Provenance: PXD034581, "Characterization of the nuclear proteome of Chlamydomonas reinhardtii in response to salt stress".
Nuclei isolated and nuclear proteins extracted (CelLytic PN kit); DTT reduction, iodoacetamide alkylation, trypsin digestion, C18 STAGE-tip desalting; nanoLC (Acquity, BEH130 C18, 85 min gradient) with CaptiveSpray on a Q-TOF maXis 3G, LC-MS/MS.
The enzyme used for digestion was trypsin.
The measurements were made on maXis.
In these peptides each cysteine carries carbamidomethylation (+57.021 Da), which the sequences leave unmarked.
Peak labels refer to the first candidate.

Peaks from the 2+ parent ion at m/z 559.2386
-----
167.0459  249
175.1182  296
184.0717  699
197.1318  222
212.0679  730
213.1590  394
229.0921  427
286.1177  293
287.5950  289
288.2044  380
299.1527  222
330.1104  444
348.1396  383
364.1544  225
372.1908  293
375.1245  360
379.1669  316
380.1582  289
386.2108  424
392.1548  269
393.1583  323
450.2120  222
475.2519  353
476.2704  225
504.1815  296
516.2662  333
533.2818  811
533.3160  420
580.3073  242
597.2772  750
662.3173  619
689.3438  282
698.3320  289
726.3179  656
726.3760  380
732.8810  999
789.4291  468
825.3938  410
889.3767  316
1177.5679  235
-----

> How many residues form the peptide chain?
9 residues long.

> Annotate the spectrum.
y1 +R (175.1182), y4 +AGM(ox) (450.2120), y5 +F (597.2772), y6 +E (726.3179), y7 +Y (889.3767), b2 +NN (229.0921), b3 +Y (392.1548), y4-CH4SO (386.2108), y5-CH4SO (533.2818), b2-NH3 (212.0679), b3-NH3 (375.1245), a3 (364.1544)

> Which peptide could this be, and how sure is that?
  NNYEFAGM(ox)R (prob. 0.99)

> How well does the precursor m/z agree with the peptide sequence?
From the calculated m/z, 559.2402, an error of -2.9 ppm follows.

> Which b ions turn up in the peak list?
b2 and b3.

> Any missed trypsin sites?
None were missed.